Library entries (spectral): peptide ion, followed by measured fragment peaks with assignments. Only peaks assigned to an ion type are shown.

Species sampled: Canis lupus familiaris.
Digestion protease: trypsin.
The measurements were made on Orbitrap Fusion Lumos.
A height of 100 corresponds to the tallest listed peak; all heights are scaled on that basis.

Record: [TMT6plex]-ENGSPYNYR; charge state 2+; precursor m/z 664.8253
136.08 33 <Y immonium>
158.09 15 <y1-NH3>
175.12 60 <y1>
230.17 72 <cleaved tag>
331.22 26 <a1>
359.21 30 <b1>
375.17 25 <internal-PYN>
435.20 15 <y3-NH3>
473.26 18 <b2>
530.28 26 <b3>
589.31 29 <a4>
599.30 26 <b4-H2O>
617.31 100 <b4>
695.31 26 <y5-NH3>
712.34 26 <y5>
849.43 25 <a6>
856.40 24 <y7>
877.43 18 <b6>
970.44 37 <y8>
991.47 44 <b7>
Assignment confidence: high, 99%